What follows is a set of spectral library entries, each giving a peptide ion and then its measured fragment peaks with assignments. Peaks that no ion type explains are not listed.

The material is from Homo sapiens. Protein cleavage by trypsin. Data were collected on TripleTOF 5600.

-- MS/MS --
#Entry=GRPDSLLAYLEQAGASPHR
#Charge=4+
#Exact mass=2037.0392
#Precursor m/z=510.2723
mass/charge | relative abundance | ion
86.0980 | 293 | imm L/I
136.0739 | 559 | imm Y
175.1214 | 168 | y1+
207.1143 | 267 | AY-CO internal
214.1279 | 180 | b2+
235.1103 | 223 | AY internal
240.0977 | 167 | EQ-H2O internal
258.1116 | 115 | EQ internal
348.1861 | 167 | y7++
370.2174 | 124 | b7++
392.2135 | 216 | y3-NH3+
403.2129 | 210 | y8-H2O++
405.7361 | 124 | b8++
409.2309 | 559 | y3+
412.2142 | 124 | y8++
426.2170 | 336 | b4+
467.7360 | 112 | y9-H2O++
495.2387 | 180 | b5-H2O+
496.2709 | 360 | y4+
513.2544 | 320 | b5+
567.3064 | 251 | y5+
624.3189 | 462 | y6+
626.3359 | 999 | b6+
695.3559 | 394 | y7+
739.4017 | 225 | b7+
806.3994 | 222 | y8-NH3+
810.4462 | 378 | b8+
823.4039 | 349 | y8+
952.4711 | 347 | y9+
Assignment confidence: 99%

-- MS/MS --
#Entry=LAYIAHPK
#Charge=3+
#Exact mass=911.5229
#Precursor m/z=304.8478
mass/charge | relative abundance | ion
86.0966 | 308 | imm L/I
110.0711 | 49 | imm H
129.1007 | 16 | y1-H2O+
136.0750 | 217 | imm Y
147.1129 | 23 | y1+
157.1327 | 131 | a2+
185.1281 | 142 | b2+
209.1038 | 53 | AH internal
226.1568 | 41 | y2-H2O+
235.1071 | 195 | AY internal
244.1665 | 275 | y2+
249.1600 | 239 | YI-CO internal
277.1563 | 71 | YI internal
283.1807 | 44 | y5++
348.1960 | 30 | b3+
356.1934 | 23 | y6-NH3++
364.7099 | 417 | y6++
381.2197 | 85 | y3+
400.2267 | 438 | y7++
452.2639 | 634 | y4+
565.3434 | 999 | y5+
728.4025 | 78 | y6+
Assignment confidence: 99%

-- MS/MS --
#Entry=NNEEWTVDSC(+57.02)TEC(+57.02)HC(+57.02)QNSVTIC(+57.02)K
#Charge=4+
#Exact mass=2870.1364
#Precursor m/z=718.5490
mass/charge | relative abundance | ion
159.0893 | 150 | imm W
229.0955 | 215 | b2+
274.1239 | 130 | IC(+57.02) internal
289.1350 | 129 | y2-H2O+
290.1164 | 193 | y2-NH3+
307.1447 | 999 | y2+
341.1058 | 238 | b3-NH3+
358.1336 | 261 | b3+
420.2282 | 235 | y3+
470.1623 | 216 | b4-NH3+
487.1836 | 403 | b4+
521.2840 | 643 | y4+
620.3417 | 270 | y5+
656.2455 | 132 | b5-NH3+
703.8076 | 171 | y11++
707.3784 | 177 | y6+
756.3091 | 321 | b6-H2O+
757.2951 | 267 | b6-NH3+
759.3238 | 191 | y12-H2O++
768.3374 | 230 | y12++
774.3102 | 354 | b6+
818.8590 | 339 | y13++
821.4336 | 270 | y7+
898.8772 | 278 | y14++
933.3848 | 182 | y15-H2O++
942.4031 | 334 | y15++
949.4777 | 138 | y8+
999.9129 | 603 | y16++
1246.5865 | 146 | y10+
Assignment confidence: 99%